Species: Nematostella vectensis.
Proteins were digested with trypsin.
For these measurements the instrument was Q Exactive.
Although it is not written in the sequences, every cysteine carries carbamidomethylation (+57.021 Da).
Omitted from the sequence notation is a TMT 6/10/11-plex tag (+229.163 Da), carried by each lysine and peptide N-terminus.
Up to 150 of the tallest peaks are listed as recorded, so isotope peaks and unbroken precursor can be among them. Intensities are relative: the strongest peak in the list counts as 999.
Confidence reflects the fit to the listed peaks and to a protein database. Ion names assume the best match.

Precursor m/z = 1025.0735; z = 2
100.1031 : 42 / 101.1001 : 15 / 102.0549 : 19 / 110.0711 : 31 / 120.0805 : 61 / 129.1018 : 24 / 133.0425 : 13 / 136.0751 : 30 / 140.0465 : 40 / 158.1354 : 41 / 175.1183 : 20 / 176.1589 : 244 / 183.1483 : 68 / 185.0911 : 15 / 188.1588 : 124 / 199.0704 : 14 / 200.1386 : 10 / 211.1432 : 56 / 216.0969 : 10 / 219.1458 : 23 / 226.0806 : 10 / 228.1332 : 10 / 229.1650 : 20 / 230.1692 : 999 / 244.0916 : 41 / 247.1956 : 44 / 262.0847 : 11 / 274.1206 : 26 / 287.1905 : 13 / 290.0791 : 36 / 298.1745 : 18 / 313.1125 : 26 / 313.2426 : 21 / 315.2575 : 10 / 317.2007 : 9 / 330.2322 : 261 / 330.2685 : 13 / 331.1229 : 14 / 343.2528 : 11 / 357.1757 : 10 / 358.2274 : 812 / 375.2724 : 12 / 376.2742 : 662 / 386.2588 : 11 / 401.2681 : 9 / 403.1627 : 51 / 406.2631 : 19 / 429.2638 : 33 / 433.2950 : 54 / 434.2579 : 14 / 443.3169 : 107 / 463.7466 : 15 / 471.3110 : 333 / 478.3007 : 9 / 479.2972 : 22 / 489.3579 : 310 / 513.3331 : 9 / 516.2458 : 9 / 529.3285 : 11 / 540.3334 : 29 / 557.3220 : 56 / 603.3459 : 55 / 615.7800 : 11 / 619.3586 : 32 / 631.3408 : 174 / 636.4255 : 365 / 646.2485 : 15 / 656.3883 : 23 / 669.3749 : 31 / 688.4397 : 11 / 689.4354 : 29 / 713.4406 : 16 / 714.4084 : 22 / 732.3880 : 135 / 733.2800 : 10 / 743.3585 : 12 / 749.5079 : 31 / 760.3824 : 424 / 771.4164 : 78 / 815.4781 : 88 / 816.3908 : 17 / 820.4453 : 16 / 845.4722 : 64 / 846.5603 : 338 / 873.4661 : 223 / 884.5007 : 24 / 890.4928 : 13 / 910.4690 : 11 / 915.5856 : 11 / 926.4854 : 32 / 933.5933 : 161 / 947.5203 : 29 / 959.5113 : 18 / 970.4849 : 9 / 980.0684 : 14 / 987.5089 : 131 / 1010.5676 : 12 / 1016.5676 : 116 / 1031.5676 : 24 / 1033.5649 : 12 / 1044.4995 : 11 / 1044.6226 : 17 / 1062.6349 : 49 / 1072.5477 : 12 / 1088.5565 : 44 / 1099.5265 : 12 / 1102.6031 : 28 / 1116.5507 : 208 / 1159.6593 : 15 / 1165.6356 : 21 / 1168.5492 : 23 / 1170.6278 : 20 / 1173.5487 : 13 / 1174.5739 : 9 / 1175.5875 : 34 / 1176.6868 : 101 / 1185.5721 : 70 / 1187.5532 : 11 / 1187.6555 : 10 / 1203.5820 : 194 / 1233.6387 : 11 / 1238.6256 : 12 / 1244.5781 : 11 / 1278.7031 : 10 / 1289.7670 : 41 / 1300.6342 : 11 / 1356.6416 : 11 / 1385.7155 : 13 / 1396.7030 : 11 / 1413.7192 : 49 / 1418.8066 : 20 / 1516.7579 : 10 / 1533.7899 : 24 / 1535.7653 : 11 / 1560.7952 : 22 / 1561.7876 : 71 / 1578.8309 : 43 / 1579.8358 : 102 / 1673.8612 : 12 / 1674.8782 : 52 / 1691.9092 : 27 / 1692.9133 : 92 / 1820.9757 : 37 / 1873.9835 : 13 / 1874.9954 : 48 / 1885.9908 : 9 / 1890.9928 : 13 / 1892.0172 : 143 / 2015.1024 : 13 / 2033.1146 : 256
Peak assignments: 376.2742: y1 +K, 489.3579: y2 +L, 636.4255: y3 +F, 749.5079: y4 +I, 846.5603: y5 +P, 933.5933: y6 +S, 1062.6349: y7 +E, 1176.6868: y8 +N, 1289.7670: y9 +I, 1418.8066: y10 +E, 1578.8309: y11 +C, 1691.9092: y12 +I, 358.2274: b1 +Q, 471.3110: b2 +I, 631.3408: b3 +C, 760.3824: b4 +E, 873.4661: b5 +I, 987.5089: b6 +N, 1116.5507: b7 +E, 1203.5820: b8 +S, 1300.6342: b9 +P, 1413.7192: b10 +I, 1560.7952: b11 +F, 1673.8612: b12 +L, 915.5856: y6-H2O, 1044.6226: y7-H2O, 1159.6593: y8-NH3, 1674.8782: y12-NH3, 743.3585: b4-NH3, 970.4849: b6-NH3, 1099.5265: b7-NH3, 1185.5721: b8-H2O, 1396.7030: b10-NH3, 330.2322: a1, 443.3169: a2, 603.3459: a3, 732.3880: a4, 845.4722: a5, 959.5113: a6, 1088.5565: a7, 1175.5875: a8, 1385.7155: a10, 1016.5676: parent-NH3++, 183.1483: internal-PI-CO, 185.0911: internal-SP, 200.1386: internal-IN-CO, 211.1432: internal-PI, 216.0969: internal-NE-CO, 226.0806: internal-NE-H2O, 228.1332: internal-IN, 244.0916: internal-NE, 262.0847: internal-CE-CO, 274.1206: internal-IC, 290.0791: internal-CE, 298.1745: internal-SPI, 313.1125: internal-NES-H2O, 331.1229: internal-NES, 357.1757: internal-EIN, 403.1627: internal-ICE, 516.2458: internal-ICEI, 102.0549: immonium E, 120.0805: immonium F, 133.0425: immonium C(cam), 230.1692: intact tag
Best hit: QICEINESPIFLK
Confidence: 99%
Precursor error: -2.8 ppm
Explained intensity: 73%
Bonds covered: 12 of 12
Species: Nematostella vectensis
Precursor neutral mass: 2048.132 Da